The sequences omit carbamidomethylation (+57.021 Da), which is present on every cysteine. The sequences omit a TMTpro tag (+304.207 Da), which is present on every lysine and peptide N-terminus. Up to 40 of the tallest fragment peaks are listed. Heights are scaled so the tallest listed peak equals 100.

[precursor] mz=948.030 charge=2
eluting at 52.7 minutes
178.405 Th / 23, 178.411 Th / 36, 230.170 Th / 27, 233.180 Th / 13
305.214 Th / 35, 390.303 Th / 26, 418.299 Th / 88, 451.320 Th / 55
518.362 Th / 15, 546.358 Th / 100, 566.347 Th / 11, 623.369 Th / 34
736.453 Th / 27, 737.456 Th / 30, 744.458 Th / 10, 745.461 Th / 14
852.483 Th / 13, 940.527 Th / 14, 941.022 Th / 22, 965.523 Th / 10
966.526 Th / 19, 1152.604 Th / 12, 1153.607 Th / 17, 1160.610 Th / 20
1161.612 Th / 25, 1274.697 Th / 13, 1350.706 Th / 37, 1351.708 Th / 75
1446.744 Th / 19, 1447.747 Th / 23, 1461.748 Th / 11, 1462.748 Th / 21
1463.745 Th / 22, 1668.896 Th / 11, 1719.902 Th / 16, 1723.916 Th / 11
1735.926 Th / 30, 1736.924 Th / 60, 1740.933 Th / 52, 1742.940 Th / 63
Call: LQPTWNDLGDK
Estimated confidence: very strong, 99%
Modified residues: only the fixed ones
Formula: C73[13C]14H137N17[15N]4O25
Bond coverage: 8 of 10
Source protein: Thioredoxin domain-containing protein 5 (TXNDC5, Q8NBS9)
Position in protein: 95-105
Interpreted peaks: 451.32 -> y1 | 566.35 -> y2 | 623.37 -> y3 | 736.45 -> y4 | 965.52 -> y6 | 418.30 -> b1 | 546.36 -> b2 | 744.46 -> b4 | 390.30 -> a1 | 518.36 -> a2 | 305.21 -> tag ion

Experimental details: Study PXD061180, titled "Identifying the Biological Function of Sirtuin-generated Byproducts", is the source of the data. The sample was sourced from Homo sapiens. Recorded for this sample: strain: HCT116; material: cell lysate; extract: soluble fraction after 48-58 °C heat gradient; multiplexed treatments: water control, O-acetyl-ADP-ribose, ADP-ribose, nicotinamide, NAD, AMP (1 mM each). The sample was digested using trypsin. Peptides were fragmented with HCD and the spectra were recorded on Orbitrap Fusion Lumos.